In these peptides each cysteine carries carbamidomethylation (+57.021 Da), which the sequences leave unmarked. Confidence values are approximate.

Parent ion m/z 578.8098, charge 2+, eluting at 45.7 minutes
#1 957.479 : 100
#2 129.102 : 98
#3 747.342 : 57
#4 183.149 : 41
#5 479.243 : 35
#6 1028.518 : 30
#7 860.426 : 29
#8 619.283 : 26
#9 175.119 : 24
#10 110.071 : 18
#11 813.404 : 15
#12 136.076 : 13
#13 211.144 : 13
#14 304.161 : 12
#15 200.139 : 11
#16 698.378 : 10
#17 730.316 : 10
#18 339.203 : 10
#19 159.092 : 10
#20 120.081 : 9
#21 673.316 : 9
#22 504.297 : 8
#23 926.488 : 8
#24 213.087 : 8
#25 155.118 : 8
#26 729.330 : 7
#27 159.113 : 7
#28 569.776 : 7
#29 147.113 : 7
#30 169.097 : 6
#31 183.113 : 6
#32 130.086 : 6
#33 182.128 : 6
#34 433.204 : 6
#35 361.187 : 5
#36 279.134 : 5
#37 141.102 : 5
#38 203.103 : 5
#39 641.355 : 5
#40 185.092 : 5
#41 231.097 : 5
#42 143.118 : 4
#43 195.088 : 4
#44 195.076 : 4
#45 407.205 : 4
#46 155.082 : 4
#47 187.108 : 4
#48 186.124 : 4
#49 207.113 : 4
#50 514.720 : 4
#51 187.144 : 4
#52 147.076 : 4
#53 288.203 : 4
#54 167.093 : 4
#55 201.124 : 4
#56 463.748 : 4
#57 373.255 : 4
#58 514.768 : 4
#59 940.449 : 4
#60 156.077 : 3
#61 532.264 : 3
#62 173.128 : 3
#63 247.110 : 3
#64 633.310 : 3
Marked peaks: 957.479: y7, 747.342: y5, 183.149: int. PI-CO, 479.243: y7++, 1028.518: y8, 860.426: y6, 619.283: y4, 175.119: y1, 211.144: int. PI, 304.161: y2, 200.139: b2, 730.316: y5-NH3, 339.203: int. PIQ, 159.092: imm(W), 729.330: y5-H2O, 169.097: int. AP, 183.113: b2-NH3, 182.128: b2-H2O, 433.204: y3, 141.102: int. AP-CO, 940.449: y7-NH3
Leading candidate: KAPIQWEER
ID confidence: near certain, 99%
Modified residues: none | Elemental formula: C52H81N15O15 | Calculated monoisotopic mass: 1155.6037 Da | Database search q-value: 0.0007 | Protein match: Isocitrate dehydrogenase [NAD] subunit alpha, mitochondrial (IDH3A, P41563) | Position in protein: 58-66 | Organism: Bos taurus | Measured neutral mass: 1155.605 Da | Termini: one end was not made by the enzyme | Stretches of unproven order: none

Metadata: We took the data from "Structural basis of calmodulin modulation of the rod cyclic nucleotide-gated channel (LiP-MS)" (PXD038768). The biological source of the sample is Bos taurus. Recorded for this sample: material: rod outer segment membranes. The proteins were cleaved with trypsin. Acquired on Orbitrap Exploris 480 with HCD.